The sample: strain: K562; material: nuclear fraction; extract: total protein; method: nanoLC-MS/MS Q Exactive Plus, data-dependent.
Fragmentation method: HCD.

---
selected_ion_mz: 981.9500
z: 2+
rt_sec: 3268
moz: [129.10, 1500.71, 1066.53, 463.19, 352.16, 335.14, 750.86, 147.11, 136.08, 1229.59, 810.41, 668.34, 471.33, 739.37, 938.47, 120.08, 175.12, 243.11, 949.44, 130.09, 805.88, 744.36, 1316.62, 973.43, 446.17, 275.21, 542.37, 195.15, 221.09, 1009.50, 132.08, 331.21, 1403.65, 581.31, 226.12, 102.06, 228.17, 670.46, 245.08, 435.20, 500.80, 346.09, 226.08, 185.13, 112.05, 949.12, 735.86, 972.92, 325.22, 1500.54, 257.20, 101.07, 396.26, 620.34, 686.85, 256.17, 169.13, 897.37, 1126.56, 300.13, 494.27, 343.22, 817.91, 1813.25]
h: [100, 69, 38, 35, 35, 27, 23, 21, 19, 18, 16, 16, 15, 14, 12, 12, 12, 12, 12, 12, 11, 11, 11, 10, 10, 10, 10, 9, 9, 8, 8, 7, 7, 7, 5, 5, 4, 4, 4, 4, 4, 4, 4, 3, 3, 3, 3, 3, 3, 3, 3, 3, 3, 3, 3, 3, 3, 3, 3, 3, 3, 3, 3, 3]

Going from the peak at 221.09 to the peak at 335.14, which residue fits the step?
The match is asparagine (N): gap 114.05, residue mass 114.04.

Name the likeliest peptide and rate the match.
YGNQPSSYGAQAASSYGVR
Estimated probability: 0.99

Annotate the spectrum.
1500.71 -> y15, 1066.53 -> y11, 463.19 -> b4, 335.14 -> b3, 750.86 -> y15^2, 136.08 -> imm. Y, 1229.59 -> y12, 810.41 -> y8, 668.34 -> y6, 739.37 -> y7, 938.47 -> y9, 175.12 -> y1, 243.11 -> int NQ, 805.88 -> y16-18^2, 1316.62 -> y13, 973.43 -> precursor-17^2, 446.17 -> b4-17, 221.09 -> b2, 1009.50 -> y10, 331.21 -> y3, 1403.65 -> y14, 581.31 -> y5, 226.12 -> int QP, 435.20 -> a4, 101.07 -> imm. Q, 897.37 -> b8, 300.13 -> int GNQ, 494.27 -> y4